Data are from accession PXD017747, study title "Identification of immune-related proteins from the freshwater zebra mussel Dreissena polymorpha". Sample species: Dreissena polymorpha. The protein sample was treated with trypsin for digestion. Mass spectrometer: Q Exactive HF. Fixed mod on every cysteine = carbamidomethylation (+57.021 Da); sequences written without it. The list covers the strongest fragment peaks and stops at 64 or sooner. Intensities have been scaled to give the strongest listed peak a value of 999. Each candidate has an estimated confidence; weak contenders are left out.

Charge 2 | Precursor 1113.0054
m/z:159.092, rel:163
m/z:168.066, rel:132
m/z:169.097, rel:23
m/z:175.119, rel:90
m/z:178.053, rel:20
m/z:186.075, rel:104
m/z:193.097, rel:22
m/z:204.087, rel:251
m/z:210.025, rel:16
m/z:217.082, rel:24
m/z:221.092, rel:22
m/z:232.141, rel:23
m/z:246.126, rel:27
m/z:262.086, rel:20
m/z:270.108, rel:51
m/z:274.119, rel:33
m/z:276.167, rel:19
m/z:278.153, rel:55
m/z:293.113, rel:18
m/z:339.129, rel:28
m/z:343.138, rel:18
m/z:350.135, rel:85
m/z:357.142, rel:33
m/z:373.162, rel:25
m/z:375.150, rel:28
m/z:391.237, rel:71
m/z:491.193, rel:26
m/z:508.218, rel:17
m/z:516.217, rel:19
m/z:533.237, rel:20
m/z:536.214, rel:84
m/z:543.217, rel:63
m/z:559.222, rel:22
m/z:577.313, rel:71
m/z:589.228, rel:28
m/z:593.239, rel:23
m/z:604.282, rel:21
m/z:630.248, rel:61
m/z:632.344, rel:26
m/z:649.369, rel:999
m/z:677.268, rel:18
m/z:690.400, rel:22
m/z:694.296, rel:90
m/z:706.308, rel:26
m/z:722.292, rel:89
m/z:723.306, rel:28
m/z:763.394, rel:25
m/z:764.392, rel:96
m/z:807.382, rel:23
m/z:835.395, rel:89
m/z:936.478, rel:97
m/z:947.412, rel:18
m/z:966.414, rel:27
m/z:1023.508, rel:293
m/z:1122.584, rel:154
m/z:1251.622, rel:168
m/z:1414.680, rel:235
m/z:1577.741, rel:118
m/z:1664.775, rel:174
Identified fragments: 175.12 is y(1), 276.17 is y(2), 649.37 is y(5), 764.39 is y(6), 936.48 is y(8), 1023.51 is y(9), 1122.58 is y(10), 1251.62 is y(11), 1414.68 is y(12), 1577.74 is y(13), 1664.78 is y(14), 375.15 is b(4), 632.34 is y(5)-NH3, 270.11 is b(3)-H2O, 357.14 is b(4)-H2O, 543.22 is b(5)-H2O, 630.25 is b(6)-H2O, 217.08 is int(DT), 246.13 is int(SW-CO), 274.12 is int(SW), 293.11 is int(YE), 159.09 is imm(W)
What it could be:
1. ADTSWSYYEVSTADPYLTR - near certain
Modifications: none
Elemental formula: C100H141N23O35
Precursor error: +0.1 ppm
Intensity explained: 64%
Bonds covered: 12 of 18
Source protein: Coronin (DPMN_056136, A0A9D4CR63)
Protein's organism: Dreissena polymorpha
Neutral mass: 2223.996 Da